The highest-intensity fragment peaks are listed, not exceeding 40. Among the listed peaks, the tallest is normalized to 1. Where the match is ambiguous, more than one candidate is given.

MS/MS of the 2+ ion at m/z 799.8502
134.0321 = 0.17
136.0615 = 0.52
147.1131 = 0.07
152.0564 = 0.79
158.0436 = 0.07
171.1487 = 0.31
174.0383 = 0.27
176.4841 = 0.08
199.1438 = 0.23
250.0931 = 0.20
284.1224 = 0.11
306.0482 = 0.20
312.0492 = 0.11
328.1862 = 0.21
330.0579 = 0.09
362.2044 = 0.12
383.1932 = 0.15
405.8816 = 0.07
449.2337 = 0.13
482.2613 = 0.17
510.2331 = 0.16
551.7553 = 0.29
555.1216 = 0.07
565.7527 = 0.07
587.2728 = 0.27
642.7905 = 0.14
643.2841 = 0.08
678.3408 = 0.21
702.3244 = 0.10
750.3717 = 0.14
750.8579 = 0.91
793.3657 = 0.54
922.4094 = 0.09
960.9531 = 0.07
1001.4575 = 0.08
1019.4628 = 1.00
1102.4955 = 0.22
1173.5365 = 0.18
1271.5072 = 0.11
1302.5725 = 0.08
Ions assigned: 147.1131 y1, 171.1487 a2, 199.1438 b2, 328.1862 b3, 362.2044 y3, 449.2337 y4, 482.2613 b5-H3PO4, 510.2331 y10(2+), 551.7553 y11-H3PO4(2+), 587.2728 y12-H3PO4(2+), 678.3408 y7, 750.8579 precursor-H3PO4(2+), 793.3657 y8, 922.4094 y9, 1001.4575 y10-H2O, 1019.4628 y10, 1102.4955 y11-H3PO4, 1173.5365 y12-H3PO4, 1271.5072 y12, 1302.5725 y13-H3PO4
Putative peptide: VVEAT[Phospho]PEDGTASSQK
P(correct): 99%
Could also be: none
Formula: C62H104N17O30P
Error: -0.9 ppm
Explained intensity: 61%
Cleavages seen: 9 of 14
Residues whose order the peaks leave open: A4-T5, G9-A11, S13-Q14

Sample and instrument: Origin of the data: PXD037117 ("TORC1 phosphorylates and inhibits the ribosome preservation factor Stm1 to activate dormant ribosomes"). The study covers Saccharomyces cerevisiae and Homo sapiens. Sample details: extract: phosphopeptides (Fe(III)-IMAC enrichment). Spectra were acquired on Orbitrap Fusion Lumos.